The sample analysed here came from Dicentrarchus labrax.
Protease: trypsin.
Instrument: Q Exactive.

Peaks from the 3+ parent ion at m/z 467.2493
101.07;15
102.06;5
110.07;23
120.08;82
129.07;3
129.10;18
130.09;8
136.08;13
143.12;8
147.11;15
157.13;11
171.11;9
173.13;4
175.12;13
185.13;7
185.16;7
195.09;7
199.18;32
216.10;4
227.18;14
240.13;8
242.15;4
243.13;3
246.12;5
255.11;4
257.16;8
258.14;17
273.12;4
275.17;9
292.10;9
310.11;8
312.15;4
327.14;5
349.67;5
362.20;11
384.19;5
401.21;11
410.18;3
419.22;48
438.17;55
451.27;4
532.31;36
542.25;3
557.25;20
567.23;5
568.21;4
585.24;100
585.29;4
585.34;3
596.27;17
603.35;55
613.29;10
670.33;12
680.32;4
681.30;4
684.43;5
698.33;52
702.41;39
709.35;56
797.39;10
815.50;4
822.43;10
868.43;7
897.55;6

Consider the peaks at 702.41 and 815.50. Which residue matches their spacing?
The spacing of 113.09 matches leucine or isoleucine (L/I), whose residue mass is 113.08.

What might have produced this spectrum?
HGDQFLVALGSQK
Conf.: confident, 99%

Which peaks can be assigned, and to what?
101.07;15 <immonium Q>
102.06;5 <none>
110.07;23 <immonium H>
120.08;82 <immonium F>
129.07;3 <none>
129.10;18 <y1-H2O>
130.09;8 <y1-NH3>
136.08;13 <none>
143.12;8 <int(VA-CO)>
147.11;15 <y1>
157.13;11 <int(AL-CO)>
171.11;9 <int(VA)>
173.13;4 <none>
175.12;13 <none>
185.13;7 <int(AL)>
185.16;7 <none>
195.09;7 <b2>
199.18;32 <none>
216.10;4 <int(SQ)>
227.18;14 <none>
240.13;8 <none>
242.15;4 <int(ALG)>
243.13;3 <none>
246.12;5 <none>
255.11;4 <int(GSQ-H2O)>
257.16;8 <y2-H2O>
258.14;17 <y2-NH3>
273.12;4 <int(GSQ)>
275.17;9 <y2>
292.10;9 <b3-H2O>
310.11;8 <b3>
312.15;4 <none>
327.14;5 <none>
349.67;5 <b6++>
362.20;11 <y3>
384.19;5 <none>
401.21;11 <y4-H2O>
410.18;3 <a4>
419.22;48 <y4>
438.17;55 <b4>
451.27;4 <none>
532.31;36 <y5>
542.25;3 <none>
557.25;20 <a5>
567.23;5 <b5-H2O>
568.21;4 <b5-NH3>
585.24;100 <b5>
585.29;4 <none>
585.34;3 <y6-H2O>
596.27;17 <none>
603.35;55 <y6>
613.29;10 <none>
670.33;12 <a6>
680.32;4 <b6-H2O>
681.30;4 <b6-NH3>
684.43;5 <none>
698.33;52 <b6>
702.41;39 <y7>
709.35;56 <none>
797.39;10 <b7>
815.50;4 <y8>
822.43;10 <none>
868.43;7 <b8>
897.55;6 <none>

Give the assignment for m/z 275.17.
m/z 275.17 is labelled y2, which refers to the last 2 residues (QK), charge 1+.

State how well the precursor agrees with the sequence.
Taking 467.2491 as the calculated m/z, the error equals +0.4 ppm.